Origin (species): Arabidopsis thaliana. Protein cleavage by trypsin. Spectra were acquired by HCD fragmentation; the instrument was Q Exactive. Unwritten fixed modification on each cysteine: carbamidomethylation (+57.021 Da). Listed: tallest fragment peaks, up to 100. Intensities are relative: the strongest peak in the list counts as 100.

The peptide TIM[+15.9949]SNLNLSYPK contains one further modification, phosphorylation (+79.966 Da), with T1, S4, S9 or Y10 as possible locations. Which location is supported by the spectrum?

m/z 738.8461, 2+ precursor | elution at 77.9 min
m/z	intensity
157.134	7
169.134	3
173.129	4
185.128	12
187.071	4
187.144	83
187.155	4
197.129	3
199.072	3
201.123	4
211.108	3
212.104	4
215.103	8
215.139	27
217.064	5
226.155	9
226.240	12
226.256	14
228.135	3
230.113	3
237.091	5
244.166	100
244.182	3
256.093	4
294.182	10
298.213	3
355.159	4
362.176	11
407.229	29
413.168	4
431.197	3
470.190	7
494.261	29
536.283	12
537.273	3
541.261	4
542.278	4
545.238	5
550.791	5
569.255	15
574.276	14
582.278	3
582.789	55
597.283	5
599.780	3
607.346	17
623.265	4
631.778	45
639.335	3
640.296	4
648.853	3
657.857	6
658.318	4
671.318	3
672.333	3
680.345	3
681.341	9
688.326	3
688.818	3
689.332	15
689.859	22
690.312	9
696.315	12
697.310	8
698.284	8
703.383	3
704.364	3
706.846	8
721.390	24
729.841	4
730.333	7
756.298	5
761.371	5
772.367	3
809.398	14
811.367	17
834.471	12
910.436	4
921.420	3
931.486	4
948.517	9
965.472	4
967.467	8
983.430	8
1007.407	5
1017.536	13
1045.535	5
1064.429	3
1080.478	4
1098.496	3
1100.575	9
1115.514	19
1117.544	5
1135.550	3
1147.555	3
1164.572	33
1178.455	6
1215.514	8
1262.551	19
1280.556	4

Evidence: b2 at 215.139, y10^2 at 631.778 and y9 at 1115.514. Fits S4. Does not fit T1. Judged by y4 at 494.261, y5 at 607.346 and y6 at 721.390, the fit is to S4 and not to S9. When tested against y3 at 407.229, y4 at 494.261 and y6 at 721.390, the placement at S4 holds and the placement at Y10 does not. S4 is the modified position, so the peptide reads TIM[+15.9949]S[+79.9663]NLNLSYPK.

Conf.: almost certain
Fragment ions: internal LS-CO (173.129) | a2 (187.144) | b2-H2O (197.129) | internal LS (201.123) | b2 (215.139) | y2-H2O (226.155) | internal NL (228.135) | y2 (244.166) | b3 (362.176) | y3 (407.229) | b4-H3PO4 (431.197) | y4 (494.261) | b5-H3PO4 (545.238) | y10-H3PO4^2 (582.789) | y10-CH4SO^2 (599.780) | y5 (607.346) | y10-NH3^2 (623.265) | y10^2 (631.778) | y11-H3PO4^2 (639.335) | b6-H3PO4 (658.318) | y11^2 (688.326) | prec-H3PO4^2 (689.859) | y6-H2O (703.383) | y6-NH3 (704.364) | prec-CH4SO^2 (706.846) | y6 (721.390) | prec-H2O^2 (729.841) | prec-NH3^2 (730.333) | b6 (756.298) | b7-H3PO4 (772.367) | y7 (834.471) | y8-NH3 (931.486) | y8 (948.517) | b8 (983.430) | y9-H3PO4 (1017.536) | y9-NH3 (1098.496) | y9 (1115.514) | b10-H3PO4 (1135.550) | y10-H3PO4 (1164.572) | b10-H2O (1215.514) | y10 (1262.551)